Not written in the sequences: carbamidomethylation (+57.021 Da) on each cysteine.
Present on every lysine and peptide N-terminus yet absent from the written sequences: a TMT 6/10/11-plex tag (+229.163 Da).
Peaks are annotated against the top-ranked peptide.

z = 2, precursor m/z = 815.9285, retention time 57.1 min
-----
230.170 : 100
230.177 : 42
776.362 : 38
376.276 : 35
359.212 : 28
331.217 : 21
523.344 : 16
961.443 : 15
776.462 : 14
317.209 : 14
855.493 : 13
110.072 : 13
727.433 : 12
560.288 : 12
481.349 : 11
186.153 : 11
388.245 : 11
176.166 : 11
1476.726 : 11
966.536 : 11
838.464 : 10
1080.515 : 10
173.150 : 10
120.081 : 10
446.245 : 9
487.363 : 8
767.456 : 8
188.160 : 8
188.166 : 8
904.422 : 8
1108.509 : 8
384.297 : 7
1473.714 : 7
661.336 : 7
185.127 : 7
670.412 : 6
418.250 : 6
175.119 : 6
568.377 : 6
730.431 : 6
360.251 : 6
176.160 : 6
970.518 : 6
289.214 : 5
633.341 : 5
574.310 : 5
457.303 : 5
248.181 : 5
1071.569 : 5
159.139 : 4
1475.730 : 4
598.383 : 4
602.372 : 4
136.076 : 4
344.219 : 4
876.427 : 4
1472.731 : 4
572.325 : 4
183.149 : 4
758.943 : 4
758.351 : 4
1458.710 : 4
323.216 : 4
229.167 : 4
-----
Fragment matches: 120.081 F immonium, 230.170 tag ion, 331.217 a1, 359.212 b1, 376.276 y1, 418.250 a2, 446.245 b2, 523.344 y2, 560.288 b3, 633.341 a4, 661.336 b4, 670.412 y3, 727.433 y4, 758.351 b5-H2O, 776.362 b5, 838.464 y5-NH3, 855.493 y5, 876.427 a6, 904.422 b6, 961.443 b7, 970.518 y6, 1071.569 y7, 1080.515 a8, 1108.509 b8
Possible peptides:
* ESNTDQGFFK (confidence 0.99)
Mods: only the fixed ones
Formula: C67[13C]8H113N15[15N]2O23
Matched intensity: 55%
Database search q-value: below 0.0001
From protein: Chromobox protein homolog 8 (CBX8, Q9HC52)
Location: 377-386
Species: Homo sapiens
Order not shown by the fragments: none

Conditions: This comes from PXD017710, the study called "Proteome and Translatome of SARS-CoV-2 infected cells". Material from Homo sapiens was analysed. Enzymatic digestion was performed using trypsin. Fragment spectra were generated by HCD and measured on Q Exactive HF.